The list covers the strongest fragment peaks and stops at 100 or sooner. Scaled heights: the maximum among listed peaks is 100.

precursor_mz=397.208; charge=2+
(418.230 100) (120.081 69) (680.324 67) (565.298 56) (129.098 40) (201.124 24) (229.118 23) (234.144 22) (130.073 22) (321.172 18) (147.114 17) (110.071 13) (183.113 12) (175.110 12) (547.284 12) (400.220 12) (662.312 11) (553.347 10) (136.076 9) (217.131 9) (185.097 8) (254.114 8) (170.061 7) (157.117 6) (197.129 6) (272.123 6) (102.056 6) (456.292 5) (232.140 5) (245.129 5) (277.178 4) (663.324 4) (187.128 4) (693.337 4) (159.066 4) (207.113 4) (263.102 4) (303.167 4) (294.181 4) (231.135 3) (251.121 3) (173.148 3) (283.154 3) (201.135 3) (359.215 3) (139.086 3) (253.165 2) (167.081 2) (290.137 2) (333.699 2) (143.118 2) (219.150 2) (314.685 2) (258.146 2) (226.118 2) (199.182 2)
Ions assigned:
y1	147.114
y2	234.144
y3	321.172
y4	418.230
y5	565.298
y5^2	283.154
y6	680.324
b2	229.118
y3-18	303.167
y4-18	400.220
y5-18	547.284
y6-18	662.312
a2	201.124
internal-FP	245.129
internal-PSS-18	254.114
internal-DF	263.102
internal-PSS	272.123
imm. F	120.081
Proposed sequence: IDFPSSK, 0.99
Modifications: none | Chemical formula: C36H56N8O12 | Calculated mass: 792.4018 Da | Cleavages seen: 6 of 6 | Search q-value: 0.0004 | Measured neutral mass: 792.401 Da

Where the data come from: The enzyme used for digestion was trypsin.